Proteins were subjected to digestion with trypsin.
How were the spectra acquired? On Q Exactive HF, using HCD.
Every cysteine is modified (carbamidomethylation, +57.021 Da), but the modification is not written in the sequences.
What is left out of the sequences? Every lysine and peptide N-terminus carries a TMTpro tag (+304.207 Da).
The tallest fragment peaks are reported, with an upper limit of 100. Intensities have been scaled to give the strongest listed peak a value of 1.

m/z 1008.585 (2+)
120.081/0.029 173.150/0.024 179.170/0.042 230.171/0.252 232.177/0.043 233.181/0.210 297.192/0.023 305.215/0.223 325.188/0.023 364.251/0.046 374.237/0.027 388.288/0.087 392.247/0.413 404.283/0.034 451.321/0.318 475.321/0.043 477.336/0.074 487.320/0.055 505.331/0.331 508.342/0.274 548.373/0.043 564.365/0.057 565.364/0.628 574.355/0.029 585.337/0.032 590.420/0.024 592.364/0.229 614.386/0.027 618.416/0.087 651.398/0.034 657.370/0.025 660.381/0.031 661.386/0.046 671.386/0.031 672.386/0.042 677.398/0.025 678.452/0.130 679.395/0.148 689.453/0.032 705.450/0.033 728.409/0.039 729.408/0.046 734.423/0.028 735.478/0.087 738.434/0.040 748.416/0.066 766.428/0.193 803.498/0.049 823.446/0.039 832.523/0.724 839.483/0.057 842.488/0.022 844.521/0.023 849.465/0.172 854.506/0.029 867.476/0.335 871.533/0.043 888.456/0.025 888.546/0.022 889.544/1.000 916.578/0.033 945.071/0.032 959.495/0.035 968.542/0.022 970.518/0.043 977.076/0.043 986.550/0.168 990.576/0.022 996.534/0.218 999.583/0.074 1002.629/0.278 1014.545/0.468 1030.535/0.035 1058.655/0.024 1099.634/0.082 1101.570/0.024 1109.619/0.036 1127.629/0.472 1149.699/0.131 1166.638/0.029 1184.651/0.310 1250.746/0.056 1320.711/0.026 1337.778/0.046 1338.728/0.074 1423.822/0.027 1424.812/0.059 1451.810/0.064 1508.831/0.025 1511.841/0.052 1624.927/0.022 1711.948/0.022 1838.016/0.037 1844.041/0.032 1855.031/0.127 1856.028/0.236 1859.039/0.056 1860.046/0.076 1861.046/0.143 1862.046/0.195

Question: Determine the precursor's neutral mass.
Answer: Evaluating 2 × (m/z − 1.00728) gives 2015.155 Da.

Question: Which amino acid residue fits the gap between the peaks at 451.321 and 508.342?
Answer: The step is 57.021; glycine (G) has residue mass 57.021 and matches it.

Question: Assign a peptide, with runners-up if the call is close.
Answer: SLSSSTFLGPGLGGK [0.99]

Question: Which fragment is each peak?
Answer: 451.32 -> y1 | 508.34 -> y2 | 565.36 -> y3 | 678.45 -> y4 | 832.52 -> y6 | 889.54 -> y7 | 1002.63 -> y8 | 1149.70 -> y9 | 1250.75 -> y10 | 1337.78 -> y11 | 1424.81 -> y12 | 1511.84 -> y13 | 1624.93 -> y14 | 392.25 -> b1 | 505.33 -> b2 | 592.36 -> b3 | 679.40 -> b4 | 766.43 -> b5 | 867.48 -> b6 | 1014.55 -> b7 | 1127.63 -> b8 | 1184.65 -> b9 | 1338.73 -> b11 | 1451.81 -> b12 | 1508.83 -> b13 | 660.38 -> y11-H2O++ | 487.32 -> b2-H2O | 574.36 -> b3-H2O | 661.39 -> b4-H2O | 748.42 -> b5-H2O | 849.47 -> b6-H2O | 996.53 -> b7-H2O | 1109.62 -> b8-H2O | 1166.64 -> b9-H2O | 1320.71 -> b11-H2O | 364.25 -> a1 | 477.34 -> a2 | 564.37 -> a3 | 651.40 -> a4 | 738.43 -> a5 | 839.48 -> a6 | 986.55 -> a7 | 1099.63 -> a8 | 1423.82 -> a12 | 999.58 -> parent-H2O++ | 325.19 -> LGPG internal | 120.08 -> imm F | 305.22 -> tag ion

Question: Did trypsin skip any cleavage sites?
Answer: None.

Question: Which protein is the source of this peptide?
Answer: Transcription factor E2-alpha (TCF3, P15923), residues 87 to 101.

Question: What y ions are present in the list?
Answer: y1, y2, y3, y4, y6, y7, y8, y9, y10, y11, y12, y13 and y14.